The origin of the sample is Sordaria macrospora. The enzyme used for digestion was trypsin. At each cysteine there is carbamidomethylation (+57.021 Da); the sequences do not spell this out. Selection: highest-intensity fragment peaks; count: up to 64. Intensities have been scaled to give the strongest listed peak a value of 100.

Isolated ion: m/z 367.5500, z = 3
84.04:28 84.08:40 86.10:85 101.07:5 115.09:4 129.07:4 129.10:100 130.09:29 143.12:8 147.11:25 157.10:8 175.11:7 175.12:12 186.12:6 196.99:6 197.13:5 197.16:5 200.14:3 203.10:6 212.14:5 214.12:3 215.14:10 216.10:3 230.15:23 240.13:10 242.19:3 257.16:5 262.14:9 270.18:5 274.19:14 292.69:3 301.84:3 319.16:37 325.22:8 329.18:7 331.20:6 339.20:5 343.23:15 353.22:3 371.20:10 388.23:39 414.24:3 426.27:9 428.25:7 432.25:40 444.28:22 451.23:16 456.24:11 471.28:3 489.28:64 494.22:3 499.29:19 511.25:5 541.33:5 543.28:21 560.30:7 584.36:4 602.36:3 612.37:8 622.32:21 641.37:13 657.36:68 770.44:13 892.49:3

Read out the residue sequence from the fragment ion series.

The precursor's neutral mass is 1099.628 Da, given m/z 367.5500 and charge 3+.

The y-ion series, read from the C-terminus, with a start of 19.018 (water plus a proton):
y1 147.11: +128.09 = K
y2 262.14: +115.03 = D
y3 319.16: +57.02 = G
y4 432.25: +113.09 = L/I
y5 560.30: +128.05 = Q
y6 657.36: +97.06 = P
y7 770.44: +113.08 = L/I
How far from the last y ion to MH+? 330.20 = a stretch that the mass alone does not identify

From a start of one proton (1.007), the b ions read from the N-terminal end:
b2 203.10: +202.09 = a mass that would fit A + M, or T + T
b3 331.20: +128.10 = K
b4 444.28: +113.08 = L/I
b5 541.33: +97.05 = P

These steps get as far as (202.09 Da)KLPQLGDK, leaving the gaps open. Any L could be I.

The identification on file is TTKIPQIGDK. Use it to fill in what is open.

Gap 202.09 -> TT (202.095)
Its calculated mass is 1099.624 Da, and the precursor gives 1099.628.

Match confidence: very high, 99%
Assigned peaks: imm. Q-NH3 = 84.04 | imm. K-NH3 = 84.08 | imm. L/I = 86.10 | imm. Q = 101.07 | y1-H2O = 129.10 | y1-NH3 = 130.09 | y1 = 147.11 | b3-H2O²⁺ = 157.10 | a2 = 175.11 | b2 = 203.10 | internal TK-H2O = 212.14 | internal TK = 230.15 | internal KI = 242.19 | y2 = 262.14 | y3 = 319.16 | internal TKI-H2O = 325.22 | y6²⁺ = 329.18 | b3 = 331.20 | internal IPQ = 339.20 | internal TKI = 343.23 | b4-H2O = 426.27 | y4 = 432.25 | b4 = 444.28 | internal PQIGD = 511.25 | b5 = 541.33 | y5-NH3 = 543.28 | y5 = 560.30 | y6 = 657.36 | y7 = 770.44
Probably mixed in: AKELGLTNVR [z=3] - b2 = 200.14 | y2 = 274.19 | y3 = 388.23 | y4 = 489.28 | b5 = 499.29 | y5 = 602.36 | b6 = 612.37